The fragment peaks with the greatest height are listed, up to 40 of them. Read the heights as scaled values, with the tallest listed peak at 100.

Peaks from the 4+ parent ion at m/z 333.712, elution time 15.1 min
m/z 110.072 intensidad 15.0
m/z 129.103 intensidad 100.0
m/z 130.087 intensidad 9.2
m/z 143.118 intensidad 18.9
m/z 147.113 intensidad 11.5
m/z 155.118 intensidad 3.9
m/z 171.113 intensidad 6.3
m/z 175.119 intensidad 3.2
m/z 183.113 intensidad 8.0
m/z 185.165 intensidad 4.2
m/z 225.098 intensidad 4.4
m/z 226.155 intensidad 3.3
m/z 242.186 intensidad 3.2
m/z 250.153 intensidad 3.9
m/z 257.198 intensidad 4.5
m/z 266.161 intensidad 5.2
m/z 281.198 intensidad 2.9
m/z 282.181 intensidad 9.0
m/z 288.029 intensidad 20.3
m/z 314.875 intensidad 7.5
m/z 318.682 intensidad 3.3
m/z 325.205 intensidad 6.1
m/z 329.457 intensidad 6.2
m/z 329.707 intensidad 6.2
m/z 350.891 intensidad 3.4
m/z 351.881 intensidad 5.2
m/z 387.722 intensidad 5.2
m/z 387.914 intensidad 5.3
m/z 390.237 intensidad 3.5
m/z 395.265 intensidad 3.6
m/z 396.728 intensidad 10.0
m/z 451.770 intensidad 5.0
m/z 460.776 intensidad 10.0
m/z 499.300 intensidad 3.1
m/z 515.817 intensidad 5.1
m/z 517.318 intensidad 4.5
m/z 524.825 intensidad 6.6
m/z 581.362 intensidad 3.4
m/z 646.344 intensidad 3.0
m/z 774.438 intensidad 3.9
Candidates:
1. KAVLKGVHSHKK (confident)
Modifications: none | Formula: C60H106N20O14 | Neutral mass: 1330.819 Da | Residues the ladder does not order: K1-V3, G6-V7, S9-K11
Marked peaks:
110.07: imm. H
129.10: y1-H2O+
130.09: y1-NH3+
147.11: y1+
183.11: b2-NH3+
250.15: y4++
257.20: y2-H2O+
281.20: b3-H2O+
282.18: b3-NH3+
318.68: y5++
329.46: prec-NH3++++
329.71: prec-NH3++++ isotope
387.72: y7-H2O++
395.27: b4-NH3+
396.73: y7++
451.77: y8-H2O++
460.78: y8++
499.30: y4+
517.32: y9++
774.44: y7-H2O+

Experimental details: The sample was obtained from Homo sapiens. Sample conditions: strain: K562; material: cytoplasmic fraction; extract: total protein; method: nanoLC-MS/MS Q Exactive Plus, data-dependent; fraction: unfractionated. Protease: trypsin. Which fragmentation method? HCD.